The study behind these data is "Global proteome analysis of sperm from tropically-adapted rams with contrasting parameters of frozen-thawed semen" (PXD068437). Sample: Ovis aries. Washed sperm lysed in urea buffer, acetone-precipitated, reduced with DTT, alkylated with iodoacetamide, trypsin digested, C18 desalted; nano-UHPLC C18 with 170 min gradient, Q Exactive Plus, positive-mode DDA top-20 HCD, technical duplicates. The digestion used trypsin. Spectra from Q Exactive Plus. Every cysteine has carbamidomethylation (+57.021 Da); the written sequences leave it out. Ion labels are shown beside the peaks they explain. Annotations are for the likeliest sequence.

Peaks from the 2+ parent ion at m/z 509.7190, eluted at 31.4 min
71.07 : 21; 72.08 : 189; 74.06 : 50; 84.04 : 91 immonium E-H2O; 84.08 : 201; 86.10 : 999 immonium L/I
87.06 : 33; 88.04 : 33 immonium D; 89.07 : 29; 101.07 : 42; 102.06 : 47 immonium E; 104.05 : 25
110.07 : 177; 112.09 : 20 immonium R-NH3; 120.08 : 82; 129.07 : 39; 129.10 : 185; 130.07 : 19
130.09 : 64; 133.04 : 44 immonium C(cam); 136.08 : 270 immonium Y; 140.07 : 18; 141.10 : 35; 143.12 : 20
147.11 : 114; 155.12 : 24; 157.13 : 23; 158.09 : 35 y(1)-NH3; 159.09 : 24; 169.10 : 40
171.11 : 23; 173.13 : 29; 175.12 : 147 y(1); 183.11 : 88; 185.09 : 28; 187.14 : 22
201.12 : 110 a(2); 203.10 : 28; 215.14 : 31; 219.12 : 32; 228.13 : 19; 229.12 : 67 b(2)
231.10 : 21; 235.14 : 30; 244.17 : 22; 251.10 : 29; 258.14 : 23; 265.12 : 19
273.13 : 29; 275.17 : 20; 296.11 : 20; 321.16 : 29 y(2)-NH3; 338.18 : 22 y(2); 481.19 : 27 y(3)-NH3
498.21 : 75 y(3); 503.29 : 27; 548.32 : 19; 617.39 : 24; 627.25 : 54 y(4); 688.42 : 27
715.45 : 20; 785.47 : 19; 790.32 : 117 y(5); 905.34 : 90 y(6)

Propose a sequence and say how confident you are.
IDYECYR, probability 99%